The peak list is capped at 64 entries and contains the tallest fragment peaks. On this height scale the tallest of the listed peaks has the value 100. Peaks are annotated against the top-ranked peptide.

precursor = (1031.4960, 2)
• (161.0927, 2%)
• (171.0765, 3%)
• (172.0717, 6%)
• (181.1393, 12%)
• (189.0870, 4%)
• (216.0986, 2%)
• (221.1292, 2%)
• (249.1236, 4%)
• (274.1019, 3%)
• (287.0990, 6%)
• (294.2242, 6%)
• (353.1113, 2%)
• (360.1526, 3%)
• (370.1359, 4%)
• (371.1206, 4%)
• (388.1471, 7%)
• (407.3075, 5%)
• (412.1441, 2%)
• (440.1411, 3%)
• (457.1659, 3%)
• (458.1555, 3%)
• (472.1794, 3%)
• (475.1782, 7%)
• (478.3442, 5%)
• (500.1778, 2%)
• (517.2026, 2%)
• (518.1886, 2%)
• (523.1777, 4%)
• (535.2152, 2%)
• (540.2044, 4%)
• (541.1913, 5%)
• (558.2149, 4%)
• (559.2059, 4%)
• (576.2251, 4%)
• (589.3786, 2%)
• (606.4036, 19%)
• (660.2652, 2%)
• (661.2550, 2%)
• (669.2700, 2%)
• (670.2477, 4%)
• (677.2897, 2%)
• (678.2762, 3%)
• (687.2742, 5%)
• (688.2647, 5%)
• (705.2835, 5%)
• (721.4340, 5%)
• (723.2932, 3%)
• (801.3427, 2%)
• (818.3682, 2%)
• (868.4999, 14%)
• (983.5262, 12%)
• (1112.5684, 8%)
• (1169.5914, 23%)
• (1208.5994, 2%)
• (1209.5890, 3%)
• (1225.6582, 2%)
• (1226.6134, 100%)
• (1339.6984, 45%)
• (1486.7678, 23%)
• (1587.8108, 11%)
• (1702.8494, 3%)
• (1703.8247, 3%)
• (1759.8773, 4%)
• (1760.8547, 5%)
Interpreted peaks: [(181.1393, "y1"), (294.2242, "y2"), (407.3075, "y3"), (478.3442, "y4"), (606.4036, "y5"), (721.4340, "y6"), (868.4999, "y7"), (983.5262, "y8"), (1112.5684, "y9"), (1169.5914, "y10"), (1226.6134, "y11"), (1339.6984, "y12"), (1486.7678, "y13"), (1587.8108, "y14"), (1702.8494, "y15"), (1759.8773, "y16"), (189.0870, "b2"), (360.1526, "b4"), (475.1782, "b5"), (576.2251, "b6"), (723.2932, "b7"), (589.3786, "y5-NH3"), (1208.5994, "y11-H2O"), (1209.5890, "y11-NH3"), (171.0765, "b2-H2O"), (457.1659, "b5-H2O"), (458.1555, "b5-NH3"), (558.2149, "b6-H2O"), (559.2059, "b6-NH3"), (705.2835, "b7-H2O"), (818.3682, "b8-H2O"), (161.0927, "a2"), (172.0717, "NG internal"), (216.0986, "TN internal"), (221.1292, "TF-CO internal"), (249.1236, "TF internal"), (274.1019, "GDT internal"), (287.0990, "NGD internal"), (388.1471, "TNGD internal")]
First choice: STNGDTFLGGEDFDQALLR(+6)
Confidence: 99%
Other possibilities: none found
Mods: a heavy SILAC label on R19
Calculated mass: 2060.9746 Da
Error: +1.4 ppm
Explained intensity: 83%
Backbone bonds with an ion: 17 of 18
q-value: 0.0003
Protein match: Stress-70 protein, mitochondrial (HSPA9, P38646)
Residues: 266-284

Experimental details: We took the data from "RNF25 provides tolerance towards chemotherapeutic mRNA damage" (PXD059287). This one is from Homo sapiens. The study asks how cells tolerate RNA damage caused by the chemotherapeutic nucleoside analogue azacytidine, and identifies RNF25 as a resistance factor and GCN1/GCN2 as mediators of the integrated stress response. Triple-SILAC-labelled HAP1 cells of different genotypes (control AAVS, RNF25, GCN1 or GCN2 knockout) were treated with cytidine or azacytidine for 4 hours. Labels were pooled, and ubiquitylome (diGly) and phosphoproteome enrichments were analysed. The sample: strain: HAP1; material: cells; dose: 5 µM; time: 4 hours; extract: diGly (ubiquitin remnant) peptide enrichment. Proteolysis was carried out with trypsin. MS/MS on Q Exactive Plus, fragmentation by HCD.